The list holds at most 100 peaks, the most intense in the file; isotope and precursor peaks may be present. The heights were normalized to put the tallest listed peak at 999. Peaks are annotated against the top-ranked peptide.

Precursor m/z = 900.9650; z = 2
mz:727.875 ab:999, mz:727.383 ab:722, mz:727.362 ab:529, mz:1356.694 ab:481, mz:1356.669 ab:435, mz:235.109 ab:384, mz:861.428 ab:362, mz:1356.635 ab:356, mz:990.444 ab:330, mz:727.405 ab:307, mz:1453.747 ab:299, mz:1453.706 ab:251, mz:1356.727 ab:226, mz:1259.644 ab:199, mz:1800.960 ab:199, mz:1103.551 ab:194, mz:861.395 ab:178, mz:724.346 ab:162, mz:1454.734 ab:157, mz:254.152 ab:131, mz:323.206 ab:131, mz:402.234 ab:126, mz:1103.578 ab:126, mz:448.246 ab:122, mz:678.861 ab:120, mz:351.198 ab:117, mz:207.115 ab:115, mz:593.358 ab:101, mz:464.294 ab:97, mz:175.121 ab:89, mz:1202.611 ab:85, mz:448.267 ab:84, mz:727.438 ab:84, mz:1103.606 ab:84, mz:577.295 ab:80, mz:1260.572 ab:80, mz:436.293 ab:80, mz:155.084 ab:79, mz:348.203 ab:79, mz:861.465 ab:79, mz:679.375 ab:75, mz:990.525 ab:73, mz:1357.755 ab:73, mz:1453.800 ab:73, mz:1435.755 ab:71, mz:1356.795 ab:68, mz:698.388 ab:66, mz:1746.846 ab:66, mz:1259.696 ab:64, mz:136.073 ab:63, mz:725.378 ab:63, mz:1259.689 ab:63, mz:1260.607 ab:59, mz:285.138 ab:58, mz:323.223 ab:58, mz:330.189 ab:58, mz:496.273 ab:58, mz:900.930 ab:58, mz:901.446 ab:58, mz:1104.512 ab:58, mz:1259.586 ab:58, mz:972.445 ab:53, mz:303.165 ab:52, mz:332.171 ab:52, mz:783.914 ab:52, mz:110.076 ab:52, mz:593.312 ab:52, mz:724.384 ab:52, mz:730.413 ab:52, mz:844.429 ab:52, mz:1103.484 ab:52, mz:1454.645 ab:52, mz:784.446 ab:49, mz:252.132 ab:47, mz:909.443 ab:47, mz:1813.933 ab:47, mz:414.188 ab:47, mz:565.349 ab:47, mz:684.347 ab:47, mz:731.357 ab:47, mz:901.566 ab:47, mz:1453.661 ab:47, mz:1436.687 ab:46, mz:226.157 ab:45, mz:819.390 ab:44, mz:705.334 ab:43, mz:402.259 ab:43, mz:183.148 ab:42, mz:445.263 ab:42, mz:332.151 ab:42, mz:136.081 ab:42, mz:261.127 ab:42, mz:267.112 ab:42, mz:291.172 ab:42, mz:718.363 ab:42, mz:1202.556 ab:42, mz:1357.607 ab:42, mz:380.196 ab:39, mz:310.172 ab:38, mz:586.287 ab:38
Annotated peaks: 175.12 is y1, 448.25 is y4, 577.30 is y5, 861.43 is y7, 1103.55 is y9, 1202.61 is y10, 1259.64 is y11, 1356.69 is y12, 678.86 is y12(2+), 1453.75 is y13, 727.38 is y13(2+), 783.91 is y14(2+), 235.11 is b2, 698.39 is b7, 727.88 is b13(2+), 972.45 is y8-H2O, 1435.76 is y13-H2O, 718.36 is y13-H2O(2+), 207.12 is a2, 254.15 is PGV internal, 380.20 is LEH internal, 136.07 is Imm-Y
Sequence: YALPPGVLEHFETATR
Chance of being right: 99%
PTMs: none; Mass error: -2.9 ppm; Matched intensity: 40%; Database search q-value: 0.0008; Neutral mass: 1799.915 Da

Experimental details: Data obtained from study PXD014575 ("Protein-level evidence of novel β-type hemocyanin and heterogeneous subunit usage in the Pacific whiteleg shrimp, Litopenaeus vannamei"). The sample was prepared from Penaeus vannamei. The study asks whether hemocyanin isoforms predicted from the genome of the Pacific whiteleg shrimp, including a β-type subunit, are present as proteins, and how they are arranged in hexamer and dodecamer oligomers. Hemocyanin oligomer fractions from shrimp hemolymph were separated by size-exclusion HPLC, and each fraction was analysed by LC-MS/MS to identify its subunit isoforms. Sample conditions: material: hemolymph. The protease here was trypsin. The mass spectrometer used for acquisition was TripleTOF 5600.